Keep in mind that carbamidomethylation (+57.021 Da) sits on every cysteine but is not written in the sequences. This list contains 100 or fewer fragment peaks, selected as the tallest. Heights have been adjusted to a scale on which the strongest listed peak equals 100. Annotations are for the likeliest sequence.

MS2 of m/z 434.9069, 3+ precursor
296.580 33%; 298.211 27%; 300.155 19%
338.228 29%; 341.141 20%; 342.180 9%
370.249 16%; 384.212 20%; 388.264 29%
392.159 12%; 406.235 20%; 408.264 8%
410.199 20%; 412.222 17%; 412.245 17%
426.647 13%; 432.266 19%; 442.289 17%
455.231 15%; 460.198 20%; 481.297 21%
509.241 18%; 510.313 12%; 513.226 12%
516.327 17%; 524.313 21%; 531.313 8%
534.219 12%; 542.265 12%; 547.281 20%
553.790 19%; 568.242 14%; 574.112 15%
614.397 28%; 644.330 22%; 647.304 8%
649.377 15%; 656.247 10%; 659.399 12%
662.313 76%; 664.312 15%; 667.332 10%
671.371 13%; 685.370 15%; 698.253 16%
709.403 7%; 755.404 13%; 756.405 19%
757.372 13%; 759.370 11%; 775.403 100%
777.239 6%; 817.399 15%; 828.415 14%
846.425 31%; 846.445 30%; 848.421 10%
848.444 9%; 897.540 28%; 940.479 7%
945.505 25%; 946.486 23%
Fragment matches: 300.155 internal ALD; 510.313 b5-H2O; 547.281 y4; 662.313 y5; 757.372 y6-H2O; 775.403 y6; 828.415 y7-H2O; 846.425 y7; 945.505 y8
Ranked matches: {"MLIVALDDREK": "99%"}
Mods: none
Chemical formula: C56H99N15O18S
Calculated monoisotopic mass: 1301.7013 Da
Precursor error: -1.9 ppm
Precursor neutral mass: 1301.699 Da
Stretches of unproven order: M1-I3, D8-K11

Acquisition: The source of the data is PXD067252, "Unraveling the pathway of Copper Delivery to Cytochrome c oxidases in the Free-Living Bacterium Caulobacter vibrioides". The specimen is from Caulobacter vibrioides NA1000. The sample: strain: NA1000; material: whole cells. Digest: trypsin. MS/MS acquired on timsTOF Pro.